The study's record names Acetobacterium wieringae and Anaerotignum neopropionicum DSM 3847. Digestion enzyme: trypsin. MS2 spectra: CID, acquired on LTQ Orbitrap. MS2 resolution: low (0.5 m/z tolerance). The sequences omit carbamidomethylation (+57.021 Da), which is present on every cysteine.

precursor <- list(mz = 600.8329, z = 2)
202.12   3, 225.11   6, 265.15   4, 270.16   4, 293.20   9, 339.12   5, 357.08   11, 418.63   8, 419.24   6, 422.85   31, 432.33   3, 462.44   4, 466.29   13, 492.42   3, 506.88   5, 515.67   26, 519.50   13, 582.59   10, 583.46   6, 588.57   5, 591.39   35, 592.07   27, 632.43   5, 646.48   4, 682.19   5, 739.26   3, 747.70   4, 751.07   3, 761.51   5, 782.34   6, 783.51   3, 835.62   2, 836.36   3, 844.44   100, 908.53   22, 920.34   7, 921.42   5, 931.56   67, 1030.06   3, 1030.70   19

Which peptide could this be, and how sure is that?
VAVSPDLGSVTR (near certain)

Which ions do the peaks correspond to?
y4+	462.44
y5+	519.50
y6+	632.43
y8+	844.44
y8++	422.85
y9+	931.56
y9++	466.29
y10+	1030.70
y10++	515.67
b3+	270.16
b4+	357.08
b8+	739.26
b4-H2O+	339.12
b10-NH3+	908.53
precursor-H2O++	591.39

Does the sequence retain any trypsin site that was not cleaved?
None were missed.

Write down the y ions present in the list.
y4, y5, y6, y8, y9 and y10.